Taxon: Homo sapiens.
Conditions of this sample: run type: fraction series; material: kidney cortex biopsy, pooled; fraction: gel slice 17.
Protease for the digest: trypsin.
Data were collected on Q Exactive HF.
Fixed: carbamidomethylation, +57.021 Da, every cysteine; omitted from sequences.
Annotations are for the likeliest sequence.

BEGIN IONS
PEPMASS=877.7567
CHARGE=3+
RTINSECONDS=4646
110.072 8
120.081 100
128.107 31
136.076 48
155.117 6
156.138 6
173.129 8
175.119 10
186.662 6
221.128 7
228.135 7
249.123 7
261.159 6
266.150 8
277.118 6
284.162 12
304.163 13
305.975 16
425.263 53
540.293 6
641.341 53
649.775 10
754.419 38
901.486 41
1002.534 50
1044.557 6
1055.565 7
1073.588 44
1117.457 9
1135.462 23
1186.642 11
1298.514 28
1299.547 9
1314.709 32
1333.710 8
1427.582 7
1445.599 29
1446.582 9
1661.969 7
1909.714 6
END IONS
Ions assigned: 175.119 = y1 +R, 425.263 = y3 +HI, 540.293 = y4 +D, 641.341 = y5 +T, 754.419 = y6 +I, 901.486 = y7 +F, 1002.534 = y8 +T, 1073.588 = y9 +A, 1186.642 = y10 +I, 1333.710 = y11 +F, 284.162 = b2 +(+42.01)-LQ, 1135.462 = b9, 1298.514 = b10 +Y, 649.775 = b10 2+, 1445.599 = b11 +F, 1055.565 = y9-H2O, 266.150 = b2-H2O, 1117.457 = b9-H2O, 1427.582 = b11-H2O, 128.107 = a1, 221.128 = internal-TF-CO, 249.123 = internal-TF, 261.159 = internal-FI, 110.072 = imm H, 120.081 = imm F, 136.076 = imm Y
Top hit: (+42.01)-LQEGYDHSYYFIATFITDHIR
Est. probability: 0.80
Alternatives: none close
Neutral mass: 2630.248 Da